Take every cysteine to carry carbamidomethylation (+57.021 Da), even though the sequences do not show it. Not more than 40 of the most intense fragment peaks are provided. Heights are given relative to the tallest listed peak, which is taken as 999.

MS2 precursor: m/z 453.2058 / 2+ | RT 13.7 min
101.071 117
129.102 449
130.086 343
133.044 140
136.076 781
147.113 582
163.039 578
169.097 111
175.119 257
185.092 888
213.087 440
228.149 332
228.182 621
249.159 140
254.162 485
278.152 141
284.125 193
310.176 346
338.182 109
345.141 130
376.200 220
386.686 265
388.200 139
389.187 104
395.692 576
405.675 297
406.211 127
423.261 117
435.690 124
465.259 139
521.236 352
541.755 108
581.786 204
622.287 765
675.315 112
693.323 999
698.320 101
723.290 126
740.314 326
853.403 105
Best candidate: DPATDQMK
P(correct): 0.99
Calculated mass: 904.3960 Da; Precursor mass error: +1.1 ppm; Share of listed intensity explained: 55%; Bond coverage: 7 of 7; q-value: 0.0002; Protein match: Catalase (CAT, F7D854); Protein's organism: Equus caballus; Measured neutral mass: 904.397 Da
Assignments:
101.071 117 immonium Q
129.102 449 y1-H2O
130.086 343 y1-NH3
133.044 140 ?
136.076 781 ?
147.113 582 y1
163.039 578 ?
169.097 111 internal-PA
175.119 257 ?
185.092 888 a2
213.087 440 b2
228.149 332 ?
228.182 621 ?
249.159 140 ?
254.162 485 ?
278.152 141 y2
284.125 193 b3
310.176 346 ?
338.182 109 ?
345.141 130 internal-TDQ
376.200 220 ?
386.686 265 y7-H2O++
388.200 139 y3-H2O
389.187 104 y3-NH3
395.692 576 y7++
405.675 297 ?
406.211 127 y3
423.261 117 ?
435.690 124 ?
465.259 139 ?
521.236 352 y4
541.755 108 ?
581.786 204 ?
622.287 765 y5
675.315 112 y6-H2O
693.323 999 y6
698.320 101 ?
723.290 126 ?
740.314 326 ?
853.403 105 ?

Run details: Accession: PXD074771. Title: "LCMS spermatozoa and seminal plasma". Biological source: Equus caballus. Sample conditions: material: seminal plasma. The protease used was trypsin. The spectra come from Q Exactive HF, and fragmentation was by HCD.